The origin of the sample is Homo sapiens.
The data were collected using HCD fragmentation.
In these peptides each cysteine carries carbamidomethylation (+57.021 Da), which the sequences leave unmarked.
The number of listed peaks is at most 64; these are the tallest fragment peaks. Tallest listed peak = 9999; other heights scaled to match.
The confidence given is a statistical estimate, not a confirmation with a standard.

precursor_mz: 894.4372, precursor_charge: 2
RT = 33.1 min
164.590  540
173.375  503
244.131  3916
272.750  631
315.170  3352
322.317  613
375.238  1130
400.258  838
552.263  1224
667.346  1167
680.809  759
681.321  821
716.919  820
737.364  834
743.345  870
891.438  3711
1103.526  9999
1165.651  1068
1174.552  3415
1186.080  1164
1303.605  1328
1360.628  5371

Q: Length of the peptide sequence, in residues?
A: It has 17 residues.

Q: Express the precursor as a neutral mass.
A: 1786.860 Da, where the mass equals 2 times (m/z − 1.00728).

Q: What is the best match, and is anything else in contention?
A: SGVALGEAPDHSYESLR, probability 99%

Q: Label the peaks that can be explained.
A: 375.238 [y3], 667.346 [y5], 891.438 [y7], 1103.526 [y9], 552.263 [y9++], 1174.552 [y10], 1303.605 [y11], 1360.628 [y12], 680.809 [y12++], 737.364 [y13++], 244.131 [b3], 315.170 [b4]